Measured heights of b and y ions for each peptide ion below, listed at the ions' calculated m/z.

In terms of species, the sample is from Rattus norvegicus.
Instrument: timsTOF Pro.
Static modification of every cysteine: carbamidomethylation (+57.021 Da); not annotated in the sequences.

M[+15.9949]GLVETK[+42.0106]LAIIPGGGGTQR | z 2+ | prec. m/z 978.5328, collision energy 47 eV
205.064 : 16 b2
318.148 : 15 b3
417.217 : 13 b4
461.247 : 11 y4
518.268 : 12 y5
546.259 : 7 b5
575.290 : 16 y6
632.311 : 15 y7
647.307 : 8 b6
729.364 : 100 y8
817.412 : 20 b7
842.448 : 37 y9
930.496 : 15 b8
955.532 : 15 y10
1001.534 : 8 b9
1026.569 : 13 y11
1114.618 : 11 b10
1139.653 : 11 y12
1227.702 : 4 b11
1309.759 : 7 y13
1410.806 : 5 y14
1539.849 : 2 y15
1638.917 : 2 y16

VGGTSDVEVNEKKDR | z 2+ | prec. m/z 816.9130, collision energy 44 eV
290.146 : 62 y2
315.166 : 40 b4
402.198 : 48 b5
418.241 : 43 y3
517.225 : 46 b6
546.336 : 46 y4
616.294 : 35 b7
675.378 : 100 y5
745.336 : 28 b8
789.421 : 58 y6
888.490 : 40 y7
1017.532 : 14 y8
1116.601 : 59 y9
1231.628 : 52 y10
1318.660 : 48 y11
1419.707 : 51 y12

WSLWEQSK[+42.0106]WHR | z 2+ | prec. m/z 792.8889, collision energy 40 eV
274.119 : 52 b2
312.178 : 50 y2
387.203 : 100 b3
498.257 : 69 y3
573.282 : 87 b4
668.363 : 44 y4
702.325 : 26 b5
755.395 : 70 y5
830.383 : 48 b6
883.453 : 31 y6
917.415 : 53 b7
1012.496 : 64 y7
1087.521 : 28 b8
1198.575 : 57 y8
1311.659 : 57 y9
1398.691 : 89 y10

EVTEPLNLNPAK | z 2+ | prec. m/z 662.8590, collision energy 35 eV
315.203 : 100 y3
429.246 : 67 y4
459.209 : 16 b4
542.330 : 8 y5
656.373 : 43 y6
769.457 : 65 y7
866.509 : 7 y8
896.472 : 24 b8
995.552 : 45 y9
1096.600 : 46 y10

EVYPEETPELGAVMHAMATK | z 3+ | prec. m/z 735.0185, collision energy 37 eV
450.238 : 45 y4
489.234 : 85 b4
658.334 : 72 y6
678.344 : 74 y13 2+
789.375 : 54 y7
906.437 : 100 y17 2+
959.480 : 33 y9
1016.502 : 46 y10
1355.681 : 56 y13
1456.729 : 10 y14

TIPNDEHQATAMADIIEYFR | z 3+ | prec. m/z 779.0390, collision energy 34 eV
589.775 : 36 b11 2+
614.293 : 36 y4
655.296 : 61 b12 2+
690.814 : 100 b13 2+
727.377 : 71 y5
748.328 : 47 b14 2+
840.461 : 70 y6
955.488 : 55 y7
1026.526 : 65 y8
1060.989 : 59 y18 2+
1157.566 : 50 y9
1329.651 : 34 y11

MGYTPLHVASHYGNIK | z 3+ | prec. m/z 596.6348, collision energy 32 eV
352.133 : 11 b3
431.261 : 32 y4
563.294 : 65 y10 2+
594.325 : 18 y5
619.836 : 42 y11 2+
668.362 : 100 y12 2+
718.886 : 42 y13 2+
800.418 : 64 y14 2+
818.416 : 42 y7
828.928 : 48 y15 2+
889.453 : 60 y8
988.521 : 16 y9
1125.580 : 44 y10

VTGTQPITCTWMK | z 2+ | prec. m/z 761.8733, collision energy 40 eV
201.123 : 16 b2
278.153 : 5 y2
359.193 : 17 b4
464.233 : 11 y3
487.251 : 37 b5
565.280 : 18 y4
584.304 : 12 b6
697.388 : 10 b7
725.311 : 16 y5
798.436 : 3 b8
826.359 : 21 y6
939.443 : 13 y7
958.466 : 6 b9
1036.495 : 100 y8
1164.554 : 11 y9
1245.593 : 2 b11
1265.602 : 10 y10
1322.623 : 3 y11
1423.671 : 4 y12

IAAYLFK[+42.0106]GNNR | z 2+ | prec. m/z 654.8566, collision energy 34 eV
256.166 : 23 b3
289.162 : 23 y2
403.205 : 27 y3
419.229 : 43 b4
460.226 : 32 y4
532.313 : 21 b5
630.332 : 65 y5
679.381 : 14 b6
777.400 : 100 y6
849.487 : 12 b7
890.484 : 20 y7
1053.548 : 23 y8
1124.585 : 30 y9
1195.622 : 18 y10

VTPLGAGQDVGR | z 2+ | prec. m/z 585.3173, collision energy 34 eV
331.209 : 36 y3
411.260 : 40 b4
446.236 : 60 y4
574.294 : 18 y5
631.316 : 16 y6
702.353 : 41 y7
759.374 : 100 y8
839.426 : 51 b9
872.458 : 40 y9
969.511 : 80 y10

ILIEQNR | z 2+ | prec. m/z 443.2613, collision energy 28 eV
227.175 : 16 b2
289.162 : 4 y2
417.220 : 14 y3
546.263 : 29 y4
597.361 : 9 b5
659.347 : 100 y5
772.431 : 34 y6

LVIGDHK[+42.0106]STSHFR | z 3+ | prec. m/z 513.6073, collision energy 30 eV
213.160 : 9 b2
322.187 : 38 y2
452.735 : 38 y7 2+
459.246 : 23 y3
521.265 : 68 y8 2+
546.278 : 33 y4
578.778 : 17 y9 2+
607.289 : 36 y10 2+
647.326 : 45 y5
663.831 : 100 y11 2+
713.365 : 59 y12 2+
734.358 : 54 y6
904.464 : 64 y7
1041.522 : 15 y8
1213.571 : 14 y10

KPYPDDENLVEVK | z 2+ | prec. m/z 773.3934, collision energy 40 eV
226.155 : 100 b2
375.224 : 54 y3
389.218 : 61 b3
474.292 : 51 y4
486.271 : 75 b4
601.298 : 40 b5
701.419 : 69 y6
716.325 : 40 b6
830.462 : 16 y7
945.489 : 70 y8
959.411 : 32 b8
1060.516 : 26 y9
1072.495 : 19 b9
1157.568 : 81 y10
1171.563 : 32 b10
1300.606 : 72 b11
1320.632 : 66 y11
1399.674 : 28 b12
1417.685 : 36 y12

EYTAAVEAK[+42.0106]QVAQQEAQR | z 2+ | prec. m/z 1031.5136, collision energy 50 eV
303.178 : 52 y2
374.215 : 34 y3
394.161 : 35 b3
465.198 : 33 b4
503.257 : 77 y4
536.235 : 100 b5
631.316 : 82 y5
635.304 : 48 b6
759.374 : 74 y6
764.346 : 82 b7
830.411 : 97 y7
835.383 : 36 b8
929.480 : 44 y8
1005.489 : 77 b9
1057.538 : 26 y9
1133.547 : 57 b10
1227.644 : 27 y10
1232.616 : 37 b11
1298.681 : 7 y11
1303.653 : 7 b12
1427.724 : 23 y12
1431.711 : 26 b13
1526.792 : 38 y13
1597.829 : 42 y14